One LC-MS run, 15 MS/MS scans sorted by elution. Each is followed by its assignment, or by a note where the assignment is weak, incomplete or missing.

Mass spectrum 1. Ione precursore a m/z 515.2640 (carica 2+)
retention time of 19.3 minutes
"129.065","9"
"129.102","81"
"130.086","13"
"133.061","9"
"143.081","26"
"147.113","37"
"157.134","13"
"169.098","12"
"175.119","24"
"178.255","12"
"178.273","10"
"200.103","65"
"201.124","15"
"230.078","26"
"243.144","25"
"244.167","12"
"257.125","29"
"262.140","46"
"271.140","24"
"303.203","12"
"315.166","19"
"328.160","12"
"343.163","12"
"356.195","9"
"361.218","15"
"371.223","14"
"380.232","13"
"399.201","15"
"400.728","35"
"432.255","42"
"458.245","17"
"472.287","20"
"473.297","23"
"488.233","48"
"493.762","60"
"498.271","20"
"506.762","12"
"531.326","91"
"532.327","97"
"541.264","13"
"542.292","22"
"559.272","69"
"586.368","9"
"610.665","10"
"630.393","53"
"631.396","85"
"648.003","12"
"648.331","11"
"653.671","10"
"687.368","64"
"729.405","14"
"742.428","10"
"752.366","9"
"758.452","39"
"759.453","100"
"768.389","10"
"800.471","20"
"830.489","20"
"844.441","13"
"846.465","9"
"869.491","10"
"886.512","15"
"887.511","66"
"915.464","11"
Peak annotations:
| m/z | ion |
|---|---|
| 147.113 | y1 |
| 262.140 | y2 |
| 488.233 | y4 |
| 559.272 | y5 |
| 687.368 | y6 |
| 400.728 | y7^2 |
| 458.245 | y8^2 |
| 230.078 | b2 |
| 343.163 | b3 |
| 542.292 | b5 |
| 768.389 | b7 |
| 129.102 | y1-H2O |
| 130.086 | y1-NH3 |
| 541.264 | y5-H2O |
| 315.166 | a3 |
Match: [Carbamyl]-ADIKAPEDK, probable, 85%
Precursor mass error: -0.4 ppm
Observed mass: 1028.513 Da

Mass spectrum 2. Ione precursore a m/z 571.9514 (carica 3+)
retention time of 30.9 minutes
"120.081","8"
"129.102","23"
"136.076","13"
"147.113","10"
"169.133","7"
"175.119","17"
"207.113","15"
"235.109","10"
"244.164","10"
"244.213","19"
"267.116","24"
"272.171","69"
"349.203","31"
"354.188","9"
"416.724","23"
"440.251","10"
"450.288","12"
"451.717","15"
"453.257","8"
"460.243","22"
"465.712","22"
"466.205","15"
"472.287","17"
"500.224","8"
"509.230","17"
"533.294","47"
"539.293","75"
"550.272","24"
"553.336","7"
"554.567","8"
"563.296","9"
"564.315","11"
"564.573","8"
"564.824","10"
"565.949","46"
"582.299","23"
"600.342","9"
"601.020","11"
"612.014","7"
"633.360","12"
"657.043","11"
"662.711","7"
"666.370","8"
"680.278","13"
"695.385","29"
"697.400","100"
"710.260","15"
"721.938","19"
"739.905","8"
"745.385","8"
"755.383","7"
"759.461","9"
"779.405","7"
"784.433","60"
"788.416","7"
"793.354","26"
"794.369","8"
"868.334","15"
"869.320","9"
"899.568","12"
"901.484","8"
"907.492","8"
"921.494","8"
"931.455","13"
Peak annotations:
| m/z | ion |
|---|---|
| 175.119 | y1 |
| 272.171 | y2 |
| 472.287 | y4 |
| 600.342 | y5 |
| 697.400 | y6 |
| 349.203 | y6^2 |
| 784.433 | y7 |
| 921.494 | y8 |
| 680.278 | b5 |
| 793.354 | b6 |
| 465.712 | b7^2 |
| 509.230 | b8^2 |
| 354.188 | b3-H3PO4 |
| 453.257 | b4-H3PO4 |
| 267.116 | b4-H2O^2 |
| 582.299 | b5-H3PO4 |
| 695.385 | b6-H3PO4 |
| 416.724 | b7-H3PO4^2 |
| 460.243 | b8-H3PO4^2 |
| 500.224 | b8-H2O^2 |
| 539.293 | parent-H3PO4^3 |
| 565.949 | parent-H2O^3 |
Match: RQS[Phospho]VELHSPQSLPR, probable, 95%
Precursor mass error: -2.1 ppm
Observed mass: 1712.832 Da

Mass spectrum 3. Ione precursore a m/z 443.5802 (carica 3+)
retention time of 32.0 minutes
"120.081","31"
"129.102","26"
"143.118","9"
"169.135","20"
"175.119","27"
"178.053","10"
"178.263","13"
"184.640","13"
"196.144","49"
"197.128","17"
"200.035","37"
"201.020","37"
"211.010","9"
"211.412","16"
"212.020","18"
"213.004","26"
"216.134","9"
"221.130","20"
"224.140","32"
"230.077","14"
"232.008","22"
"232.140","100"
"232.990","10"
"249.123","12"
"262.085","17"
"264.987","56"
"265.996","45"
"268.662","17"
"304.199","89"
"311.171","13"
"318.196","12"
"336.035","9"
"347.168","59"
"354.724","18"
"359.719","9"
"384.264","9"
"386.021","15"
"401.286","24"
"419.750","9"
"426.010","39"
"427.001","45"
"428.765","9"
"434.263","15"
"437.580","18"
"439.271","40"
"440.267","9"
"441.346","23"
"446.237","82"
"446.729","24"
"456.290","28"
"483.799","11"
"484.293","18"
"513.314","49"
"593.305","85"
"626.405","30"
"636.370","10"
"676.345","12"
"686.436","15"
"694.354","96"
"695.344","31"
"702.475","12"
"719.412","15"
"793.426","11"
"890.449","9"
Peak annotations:
| m/z | ion |
|---|---|
| 175.119 | y1 |
| 232.140 | y2 |
| 347.168 | y3 |
| 446.237 | y4 |
| 593.305 | y5 |
| 694.354 | y6 |
| 793.426 | y7 |
| 311.171 | b3 |
| 439.271 | b4 |
| 268.662 | b5^2 |
| 318.196 | b6^2 |
| 676.345 | y6-H2O |
| 224.140 | b2-H2O |
| 719.412 | b7-NH3 |
| 359.719 | b7-H2O^2 |
| 437.580 | parent-H2O^3 |
| 120.081 | Imm-F |
Match: QLS[Dehydrated]KPVTFVDGR, favoured, 80%
Observed mass: 1327.719 Da

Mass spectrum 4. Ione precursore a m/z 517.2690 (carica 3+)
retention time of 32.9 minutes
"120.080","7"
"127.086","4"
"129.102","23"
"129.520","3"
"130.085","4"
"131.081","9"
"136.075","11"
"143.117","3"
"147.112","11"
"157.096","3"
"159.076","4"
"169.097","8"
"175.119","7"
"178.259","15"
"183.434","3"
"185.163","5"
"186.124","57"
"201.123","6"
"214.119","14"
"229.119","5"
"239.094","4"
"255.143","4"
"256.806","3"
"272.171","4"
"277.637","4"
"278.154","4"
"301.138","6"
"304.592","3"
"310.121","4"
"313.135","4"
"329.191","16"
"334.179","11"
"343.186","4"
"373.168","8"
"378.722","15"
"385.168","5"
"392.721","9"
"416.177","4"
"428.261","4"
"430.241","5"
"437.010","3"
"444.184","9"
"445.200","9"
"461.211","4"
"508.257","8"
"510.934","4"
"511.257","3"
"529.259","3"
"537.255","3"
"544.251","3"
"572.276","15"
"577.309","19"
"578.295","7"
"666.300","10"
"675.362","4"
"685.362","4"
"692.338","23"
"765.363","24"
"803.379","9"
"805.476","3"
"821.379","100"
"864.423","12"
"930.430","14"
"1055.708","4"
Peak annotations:
| m/z | ion |
|---|---|
| 147.112 | y1 |
| 278.154 | y2 |
| 537.255 | y4 |
| 666.300 | y5 |
| 765.363 | y6 |
| 864.423 | y7 |
| 444.184 | b4 |
| 572.276 | b5 |
| 685.362 | b6 |
| 343.186 | b6^2 |
| 392.721 | b7^2 |
| 129.102 | y1-H2O |
| 130.085 | y1-NH3 |
| 277.637 | b5-H2O^2 |
| 334.179 | b6-H2O^2 |
| 510.934 | parent-H2O^3 |
| 511.257 | parent-NH3^3 |
| 416.177 | internal DGDK |
Match: RDGDKLVVEC[Carbamidomethyl]VMK picked at isotope +1, secure, 99%
Observed mass: 1548.785 Da (M+1 peak)

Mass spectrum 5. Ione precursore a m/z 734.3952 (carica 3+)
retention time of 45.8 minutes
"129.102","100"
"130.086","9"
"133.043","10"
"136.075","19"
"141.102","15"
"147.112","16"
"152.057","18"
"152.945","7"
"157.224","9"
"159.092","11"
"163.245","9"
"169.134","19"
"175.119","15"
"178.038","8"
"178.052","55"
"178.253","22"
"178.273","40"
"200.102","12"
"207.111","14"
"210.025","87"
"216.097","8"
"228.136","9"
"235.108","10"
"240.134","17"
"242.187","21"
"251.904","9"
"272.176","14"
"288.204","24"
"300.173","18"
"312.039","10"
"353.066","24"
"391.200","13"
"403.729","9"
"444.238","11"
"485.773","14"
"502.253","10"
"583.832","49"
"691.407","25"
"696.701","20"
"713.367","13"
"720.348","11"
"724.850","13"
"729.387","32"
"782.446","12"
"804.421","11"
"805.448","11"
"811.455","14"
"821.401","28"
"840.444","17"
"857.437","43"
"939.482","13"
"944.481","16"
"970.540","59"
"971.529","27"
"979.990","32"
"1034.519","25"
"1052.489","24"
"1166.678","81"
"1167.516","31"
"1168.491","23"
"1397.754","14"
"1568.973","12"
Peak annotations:
| m/z | ion |
|---|---|
| 147.112 | y1 |
| 729.387 | y5 |
| 857.437 | y6 |
| 970.540 | y7 |
| 485.773 | y7^2 |
| 1166.678 | y9 |
| 583.832 | y9^2 |
| 944.481 | y15^2 |
| 979.990 | y16^2 |
| 242.187 | b2 |
| 804.421 | b7 |
| 1034.519 | b9 |
| 129.102 | y1-H2O |
| 130.086 | y1-NH3 |
| 444.238 | b8-H2O^2 |
| 136.075 | Imm-Y |
Match: LKAYEAQTEPVLQYYQKK picked at isotope +1, probable, 90%
Observed mass: 2200.164 Da (M+1 peak)

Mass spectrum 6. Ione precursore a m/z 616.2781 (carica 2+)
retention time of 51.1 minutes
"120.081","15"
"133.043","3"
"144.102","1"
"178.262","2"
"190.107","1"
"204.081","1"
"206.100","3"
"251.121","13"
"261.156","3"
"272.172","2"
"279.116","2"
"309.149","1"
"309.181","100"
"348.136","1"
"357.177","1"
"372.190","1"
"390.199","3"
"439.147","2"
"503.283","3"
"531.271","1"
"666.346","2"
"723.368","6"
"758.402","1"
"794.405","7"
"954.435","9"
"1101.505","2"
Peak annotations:
| m/z | ion |
|---|---|
| 272.172 | y2 |
| 531.271 | y4 |
| 758.402 | y6 |
| 133.043 | a1 |
Match: C[Carbamidomethyl]Q[Ammonia-loss]TTNIC[Carbamidomethyl]VPR, outside chance, 35%
Observed mass: 1230.542 Da

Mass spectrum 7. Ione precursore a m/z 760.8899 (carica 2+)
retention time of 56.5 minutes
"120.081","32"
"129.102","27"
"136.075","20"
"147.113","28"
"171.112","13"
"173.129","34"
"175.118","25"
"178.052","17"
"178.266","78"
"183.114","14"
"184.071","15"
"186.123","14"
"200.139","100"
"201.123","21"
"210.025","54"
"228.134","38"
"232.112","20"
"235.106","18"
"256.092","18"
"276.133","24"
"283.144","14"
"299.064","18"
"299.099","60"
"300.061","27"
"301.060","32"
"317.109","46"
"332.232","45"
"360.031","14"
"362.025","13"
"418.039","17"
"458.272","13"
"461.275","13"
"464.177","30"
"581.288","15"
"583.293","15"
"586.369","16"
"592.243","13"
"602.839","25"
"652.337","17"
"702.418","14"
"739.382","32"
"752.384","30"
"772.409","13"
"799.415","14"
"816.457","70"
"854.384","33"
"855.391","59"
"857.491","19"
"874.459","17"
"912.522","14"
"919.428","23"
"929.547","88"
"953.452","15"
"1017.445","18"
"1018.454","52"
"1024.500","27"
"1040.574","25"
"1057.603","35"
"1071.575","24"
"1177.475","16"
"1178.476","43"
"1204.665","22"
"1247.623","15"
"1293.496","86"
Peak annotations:
| m/z | ion |
|---|---|
| 147.113 | y1 |
| 332.232 | y3 |
| 461.275 | y4 |
| 702.418 | y6 |
| 816.457 | y7 |
| 929.547 | y8 |
| 1057.603 | y9 |
| 1204.665 | y10 |
| 602.839 | y10^2 |
| 317.109 | b3 |
| 464.177 | b4 |
| 592.243 | b5 |
| 129.102 | y1-H2O |
| 912.522 | y8-NH3 |
| 1040.574 | y9-NH3 |
| 184.071 | b2-H2O |
| 299.099 | b3-H2O |
| 752.384 | parent-NH3^2 |
| 120.081 | Imm-F |
Match: [Carbamyl]-GTDFQLNQLEGKK, probable, 85%
Precursor mass error: +1.4 ppm
Observed mass: 1519.765 Da

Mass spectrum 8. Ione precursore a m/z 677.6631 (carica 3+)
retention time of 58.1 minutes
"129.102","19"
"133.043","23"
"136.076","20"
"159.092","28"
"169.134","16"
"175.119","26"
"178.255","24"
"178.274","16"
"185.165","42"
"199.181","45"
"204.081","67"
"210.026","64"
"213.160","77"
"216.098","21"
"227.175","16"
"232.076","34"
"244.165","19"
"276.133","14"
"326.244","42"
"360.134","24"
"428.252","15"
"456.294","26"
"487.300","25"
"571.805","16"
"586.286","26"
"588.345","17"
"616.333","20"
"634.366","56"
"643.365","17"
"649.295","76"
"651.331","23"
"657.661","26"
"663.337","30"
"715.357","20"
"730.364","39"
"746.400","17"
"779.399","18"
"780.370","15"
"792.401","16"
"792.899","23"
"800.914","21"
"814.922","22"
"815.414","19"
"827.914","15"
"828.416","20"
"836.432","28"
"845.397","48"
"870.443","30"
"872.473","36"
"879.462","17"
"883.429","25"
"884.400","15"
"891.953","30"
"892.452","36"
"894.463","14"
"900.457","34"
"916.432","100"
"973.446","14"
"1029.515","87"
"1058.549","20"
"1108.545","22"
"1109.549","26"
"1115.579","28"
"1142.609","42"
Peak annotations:
| m/z | ion |
|---|---|
| 244.165 | y2 |
| 643.365 | y5 |
| 872.473 | y7 |
| 1058.549 | y8 |
| 1115.579 | y9 |
| 651.331 | y10^2 |
| 715.357 | y11^2 |
| 800.914 | y12^2 |
| 836.432 | y13^2 |
| 900.457 | y14^2 |
| 232.076 | b2 |
| 360.134 | b3 |
| 973.446 | b8 |
| 129.102 | y1-H2O |
| 792.401 | y12-NH3^2 |
| 827.914 | y13-NH3^2 |
| 891.953 | y14-NH3^2 |
| 133.043 | a1 |
| 204.081 | a2 |
| 159.092 | Imm-W |
| 792.899 | y12-NH3^2+i |
| 828.416 | y13-NH3^2+i |
| 892.452 | y14-NH3^2+i |
Match: C[Carbamidomethyl]AQAK[Carbamyl]QWGWTQGRWPK, probable, 90%
Precursor mass error: -0.9 ppm
Observed mass: 2029.967 Da

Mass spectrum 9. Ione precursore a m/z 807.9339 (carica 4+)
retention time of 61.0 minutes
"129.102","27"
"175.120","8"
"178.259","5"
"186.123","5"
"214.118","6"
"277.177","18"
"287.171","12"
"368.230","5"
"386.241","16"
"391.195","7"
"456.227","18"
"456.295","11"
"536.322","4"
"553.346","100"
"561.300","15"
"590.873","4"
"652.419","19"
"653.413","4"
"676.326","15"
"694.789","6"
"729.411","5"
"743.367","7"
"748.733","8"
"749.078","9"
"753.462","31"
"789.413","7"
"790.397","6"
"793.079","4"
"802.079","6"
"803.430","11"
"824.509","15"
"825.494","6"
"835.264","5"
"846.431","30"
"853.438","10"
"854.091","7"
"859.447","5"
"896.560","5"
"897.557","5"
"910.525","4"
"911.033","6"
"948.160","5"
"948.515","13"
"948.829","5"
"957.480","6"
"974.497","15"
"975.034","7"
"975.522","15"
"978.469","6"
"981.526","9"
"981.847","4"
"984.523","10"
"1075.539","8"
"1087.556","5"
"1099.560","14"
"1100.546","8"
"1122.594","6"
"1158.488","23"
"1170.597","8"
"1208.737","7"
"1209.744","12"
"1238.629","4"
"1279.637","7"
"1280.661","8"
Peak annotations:
| m/z | ion |
|---|---|
| 175.120 | y1 |
| 456.295 | y4 |
| 553.346 | y5 |
| 277.177 | y5^2 |
| 652.419 | y6 |
| 753.462 | y7 |
| 824.509 | y8 |
| 984.523 | y9 |
| 1099.560 | y10 |
| 1170.597 | y11 |
| 948.160 | y25^3 |
| 287.171 | b3 |
| 386.241 | b4 |
| 729.411 | b7 |
| 1122.594 | b20^2 |
| 748.733 | b20^3 |
| 802.079 | b21^3 |
| 859.447 | b23^3 |
| 536.322 | y5-NH3 |
| 368.230 | b4-H2O |
| 1279.637 | b23-H2O^2 |
| 803.430 | parent-NH3^4 |
| 186.123 | internal GK |
Match: TGKVTLEYRPVIDKTLNEADC[Carbamidomethyl]ATVPPAIR picked at isotope +1, probable, 90%
Observed mass: 3227.706 Da (M+1 peak)

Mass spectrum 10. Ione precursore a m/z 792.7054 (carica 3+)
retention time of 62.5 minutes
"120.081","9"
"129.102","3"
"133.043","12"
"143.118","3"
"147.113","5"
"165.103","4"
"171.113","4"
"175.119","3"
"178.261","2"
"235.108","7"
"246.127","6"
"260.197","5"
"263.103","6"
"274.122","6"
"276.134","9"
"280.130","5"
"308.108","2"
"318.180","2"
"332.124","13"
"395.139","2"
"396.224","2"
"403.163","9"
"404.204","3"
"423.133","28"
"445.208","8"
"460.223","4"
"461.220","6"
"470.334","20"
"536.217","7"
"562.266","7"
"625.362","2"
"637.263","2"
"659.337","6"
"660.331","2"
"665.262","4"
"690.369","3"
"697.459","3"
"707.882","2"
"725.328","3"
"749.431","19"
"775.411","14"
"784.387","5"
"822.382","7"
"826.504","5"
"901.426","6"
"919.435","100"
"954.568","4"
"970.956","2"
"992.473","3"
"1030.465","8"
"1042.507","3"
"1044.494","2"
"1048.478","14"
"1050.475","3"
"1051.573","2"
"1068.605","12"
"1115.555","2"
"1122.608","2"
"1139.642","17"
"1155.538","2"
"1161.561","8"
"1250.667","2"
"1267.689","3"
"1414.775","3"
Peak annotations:
| m/z | ion |
|---|---|
| 147.113 | y1 |
| 659.337 | y6 |
| 992.473 | y9 |
| 1155.538 | y10 |
| 129.102 | y1-H2O |
| 120.081 | Imm-F |
Match: EGTFDANNLEKYGFEPTQEGK picked at isotope +2, outside chance, 30%; EGTFDAN[Deamidated]NLEKYGFEPTQEGK picked at isotope +1, outside chance, 15%; EGTFDANN[Deamidated]LEKYGFEPTQEGK picked at isotope +1, outside chance, 15%
Deamidation and a 13C precursor both add about 1 Da.
Observed mass: 2375.094 Da (M+2 peak)

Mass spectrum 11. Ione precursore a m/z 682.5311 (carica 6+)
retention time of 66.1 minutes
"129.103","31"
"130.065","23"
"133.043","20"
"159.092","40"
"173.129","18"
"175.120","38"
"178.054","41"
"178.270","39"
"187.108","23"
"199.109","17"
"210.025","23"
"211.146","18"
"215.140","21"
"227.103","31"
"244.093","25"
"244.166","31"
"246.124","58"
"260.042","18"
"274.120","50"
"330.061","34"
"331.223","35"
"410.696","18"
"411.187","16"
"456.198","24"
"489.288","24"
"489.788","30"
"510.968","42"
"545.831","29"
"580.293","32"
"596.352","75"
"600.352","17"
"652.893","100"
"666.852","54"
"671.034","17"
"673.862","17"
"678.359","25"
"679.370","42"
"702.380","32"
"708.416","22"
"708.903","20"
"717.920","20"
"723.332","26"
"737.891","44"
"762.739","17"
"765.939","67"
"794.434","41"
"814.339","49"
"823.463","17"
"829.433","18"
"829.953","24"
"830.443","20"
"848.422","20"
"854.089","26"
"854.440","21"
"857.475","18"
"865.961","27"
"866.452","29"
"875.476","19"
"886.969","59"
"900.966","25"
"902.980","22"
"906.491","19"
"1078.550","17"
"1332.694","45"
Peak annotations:
| m/z | ion |
|---|---|
| 175.120 | y1 |
| 331.223 | y2 |
| 489.288 | y8^2 |
| 545.831 | y9^2 |
| 596.352 | y10^2 |
| 652.893 | y11^2 |
| 765.939 | y13^2 |
| 510.968 | y13^3 |
| 902.980 | y15^2 |
| 274.120 | b2 |
| 411.187 | b3 |
| 814.339 | b7 |
| 456.198 | b8^2 |
| 794.434 | b14^2 |
| 708.416 | y12-H2O^2 |
| 708.903 | y12-NH3^2 |
| 133.043 | a1 |
| 246.124 | a2 |
| 679.370 | parent-H2O^6 |
| 187.108 | internal SV |
| 199.109 | internal PE-CO |
| 211.146 | internal PL |
| 215.140 | internal LT |
| 227.103 | internal PE |
| 159.092 | Imm-W |
| 489.788 | y8^2+i |
Match: C[Carbamidomethyl]LHSVGC[Carbamidomethyl]PLPLKKPLVNNWAC[Carbamidomethyl]NPELTLIAHLPDRR picked at isotope +1, probable, 85%
Observed mass: 4089.143 Da (M+1 peak)

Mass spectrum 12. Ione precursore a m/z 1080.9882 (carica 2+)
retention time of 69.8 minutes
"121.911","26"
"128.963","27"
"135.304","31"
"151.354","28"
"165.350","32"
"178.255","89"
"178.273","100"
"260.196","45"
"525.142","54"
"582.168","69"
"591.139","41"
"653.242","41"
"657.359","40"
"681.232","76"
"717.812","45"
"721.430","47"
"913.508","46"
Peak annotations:
| m/z | ion |
|---|---|
| 260.196 | y2 |
| 721.430 | y6 |
| 525.142 | b4 |
| 582.168 | b5 |
| 681.232 | b6 |
| 653.242 | a6 |
Match: C[Pyro-carbamidomethyl]EHDGVMTGANGEVSFINIK, outside chance, 35%
Observed mass: 2159.962 Da

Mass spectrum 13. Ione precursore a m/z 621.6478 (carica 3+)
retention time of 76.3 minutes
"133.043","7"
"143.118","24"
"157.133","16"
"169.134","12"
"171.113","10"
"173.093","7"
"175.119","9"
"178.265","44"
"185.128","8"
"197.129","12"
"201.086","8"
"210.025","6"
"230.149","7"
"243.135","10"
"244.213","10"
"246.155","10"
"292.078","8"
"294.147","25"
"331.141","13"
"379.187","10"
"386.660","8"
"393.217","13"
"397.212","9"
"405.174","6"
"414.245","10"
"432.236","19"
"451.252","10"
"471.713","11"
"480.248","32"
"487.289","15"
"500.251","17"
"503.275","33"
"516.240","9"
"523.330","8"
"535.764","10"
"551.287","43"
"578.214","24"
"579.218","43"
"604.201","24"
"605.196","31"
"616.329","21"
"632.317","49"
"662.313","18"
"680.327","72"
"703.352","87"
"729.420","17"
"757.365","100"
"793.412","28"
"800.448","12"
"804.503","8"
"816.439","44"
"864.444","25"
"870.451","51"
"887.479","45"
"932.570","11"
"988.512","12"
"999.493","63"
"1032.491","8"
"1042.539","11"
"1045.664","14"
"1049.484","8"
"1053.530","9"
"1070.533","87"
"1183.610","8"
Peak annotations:
| m/z | ion |
|---|---|
| 294.147 | y2 |
| 393.217 | y3 |
| 480.248 | y4 |
| 551.287 | y5 |
| 680.327 | y6 |
| 793.412 | y7 |
| 397.212 | y7^2 |
| 864.444 | y8 |
| 414.245 | b3 |
| 757.365 | b6 |
| 379.187 | b6^2 |
| 870.451 | b7 |
| 999.493 | b8 |
| 500.251 | b8^2 |
| 1070.533 | b9 |
| 535.764 | b9^2 |
| 1183.610 | b10 |
| 487.289 | y5-CH4SO |
| 616.329 | y6-CH4SO |
| 662.313 | y6-H2O |
| 800.448 | y8-CH4SO |
| 230.149 | a2 |
| 1042.539 | a9 |
| 157.133 | internal AI-CO |
| 173.093 | internal EA-CO |
| 185.128 | internal AI |
| 201.086 | internal EA |
| 243.135 | internal IE |
Match: [Carbamyl]-TIRPMDIEAIEASVM[Oxidation]K, favoured, 65%
Observed mass: 1861.922 Da

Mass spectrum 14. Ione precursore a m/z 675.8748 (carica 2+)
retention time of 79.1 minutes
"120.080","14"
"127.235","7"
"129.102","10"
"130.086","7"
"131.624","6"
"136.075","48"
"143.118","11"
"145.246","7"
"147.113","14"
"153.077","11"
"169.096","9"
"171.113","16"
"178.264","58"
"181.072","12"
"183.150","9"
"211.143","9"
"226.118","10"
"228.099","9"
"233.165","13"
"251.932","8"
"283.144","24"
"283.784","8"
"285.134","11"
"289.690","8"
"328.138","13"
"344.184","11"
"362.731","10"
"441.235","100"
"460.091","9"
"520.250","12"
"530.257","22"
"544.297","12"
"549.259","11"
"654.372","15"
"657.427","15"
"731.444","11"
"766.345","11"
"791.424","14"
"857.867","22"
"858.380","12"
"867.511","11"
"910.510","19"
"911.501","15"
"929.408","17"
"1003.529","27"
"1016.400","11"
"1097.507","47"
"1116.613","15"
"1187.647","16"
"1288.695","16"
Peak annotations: -
Match: none found
Observed mass: 1349.735 Da

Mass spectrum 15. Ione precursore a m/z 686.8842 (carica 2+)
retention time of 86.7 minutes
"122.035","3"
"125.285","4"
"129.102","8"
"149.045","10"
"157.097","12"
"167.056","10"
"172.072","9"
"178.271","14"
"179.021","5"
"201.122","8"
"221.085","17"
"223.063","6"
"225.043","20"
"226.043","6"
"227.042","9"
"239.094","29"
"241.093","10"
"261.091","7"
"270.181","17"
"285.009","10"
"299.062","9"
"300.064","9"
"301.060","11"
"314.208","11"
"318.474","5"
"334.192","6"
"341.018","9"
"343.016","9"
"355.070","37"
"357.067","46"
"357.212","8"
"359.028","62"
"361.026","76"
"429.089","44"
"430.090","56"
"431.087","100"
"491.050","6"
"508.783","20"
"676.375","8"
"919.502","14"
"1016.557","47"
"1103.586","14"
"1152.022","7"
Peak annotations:
| m/z | ion |
|---|---|
| 676.375 | y6 |
| 919.502 | y9 |
| 1016.557 | y10 |
| 508.783 | y10^2 |
| 1103.586 | y11 |
| 157.097 | b1 |
| 270.181 | b2 |
| 357.212 | b3 |
| 129.102 | a1 |
Match: [Carbamyl]-LLSPGSVMLVSAR, uncertain, 40%
Observed mass: 1371.754 Da

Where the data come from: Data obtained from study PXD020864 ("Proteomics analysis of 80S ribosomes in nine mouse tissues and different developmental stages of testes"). Species: Mus musculus. 80S monosomes isolated; proteins extracted in urea buffer, trypsin digested, desalted on tC18 Sep-Pak; nanoLC (Easy-nLC 1200, PepMap C18 trap and 25 cm analytical column) coupled to Orbitrap Fusion Lumos. Experimental condition: material: kidney; time: adult; extract: 80S ribosome (monosome) proteins. The proteins were cleaved with trypsin. Peptides were fragmented with HCD and the spectra were recorded on Orbitrap Fusion Lumos.